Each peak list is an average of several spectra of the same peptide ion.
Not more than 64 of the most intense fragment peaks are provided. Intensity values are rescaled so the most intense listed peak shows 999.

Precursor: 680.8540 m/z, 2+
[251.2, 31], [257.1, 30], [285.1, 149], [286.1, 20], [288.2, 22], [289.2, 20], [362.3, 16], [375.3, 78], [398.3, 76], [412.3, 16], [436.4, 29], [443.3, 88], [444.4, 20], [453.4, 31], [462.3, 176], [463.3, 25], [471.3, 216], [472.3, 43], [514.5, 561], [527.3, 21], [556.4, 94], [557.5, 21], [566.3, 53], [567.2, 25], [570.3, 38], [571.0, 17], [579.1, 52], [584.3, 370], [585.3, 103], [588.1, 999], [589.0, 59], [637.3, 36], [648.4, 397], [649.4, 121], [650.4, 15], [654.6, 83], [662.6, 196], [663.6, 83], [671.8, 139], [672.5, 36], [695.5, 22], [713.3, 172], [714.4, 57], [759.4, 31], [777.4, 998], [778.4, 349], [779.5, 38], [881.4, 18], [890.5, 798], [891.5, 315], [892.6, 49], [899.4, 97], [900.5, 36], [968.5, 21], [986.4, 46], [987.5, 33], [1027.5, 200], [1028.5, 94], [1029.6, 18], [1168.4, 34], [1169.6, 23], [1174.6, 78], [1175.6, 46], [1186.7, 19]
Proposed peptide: SVFHIEWSSIR [99%]
Mods: none | Elemental formula: C63H93N17O17 | Theoretical neutral mass: 1359.6935 Da | Species: Rattus norvegicus | Order not fixed by the main ion series: I10-R11
Peak annotations:
[251.2, 31] = ?, [257.1, 30] = ?, [285.1, 149] = ?, [286.1, 20] = ?, [288.2, 22] = y2, [289.2, 20] = ?, [362.3, 16] = ?, [375.3, 78] = y3, [398.3, 76] = ?, [412.3, 16] = ?, [436.4, 29] = ?, [443.3, 88] = a4, [444.4, 20] = ?, [453.4, 31] = ?, [462.3, 176] = y4, [463.3, 25] = y4 M+1, [471.3, 216] = b4, [472.3, 43] = b4 M+1, [514.5, 561] = y8^2, [527.3, 21] = ?, [556.4, 94] = a5, [557.5, 21] = ?, [566.3, 53] = b5-H2O, [567.2, 25] = b5-H2O M+1, [570.3, 38] = ?, [571.0, 17] = ?, [579.1, 52] = ?, [584.3, 370] = b5, [585.3, 103] = b5 M+1, [588.1, 999] = y9^2, [589.0, 59] = ?, [637.3, 36] = y10^2, [648.4, 397] = y5, [649.4, 121] = y5 M+1, [650.4, 15] = ?, [654.6, 83] = ?, [662.6, 196] = ?, [663.6, 83] = ?, [671.8, 139] = prec-H2O^2, [672.5, 36] = ?, [695.5, 22] = b6-H2O, [713.3, 172] = b6, [714.4, 57] = b6 M+1, [759.4, 31] = y6-H2O, [777.4, 998] = y6, [778.4, 349] = y6 M+1, [779.5, 38] = ?, [881.4, 18] = b7-H2O, [890.5, 798] = y7, [891.5, 315] = y7 M+1, [892.6, 49] = ?, [899.4, 97] = b7, [900.5, 36] = b7 M+1, [968.5, 21] = b8-H2O, [986.4, 46] = b8, [987.5, 33] = b8 M+1, [1027.5, 200] = y8, [1028.5, 94] = y8 M+1, [1029.6, 18] = ?, [1168.4, 34] = ?, [1169.6, 23] = ?, [1174.6, 78] = y9, [1175.6, 46] = y9 M+1, [1186.7, 19] = ?

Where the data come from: The sample analysed here came from Rattus norvegicus. Peptides were fragmented with CID. MS2 resolution: low (0.5 m/z tolerance).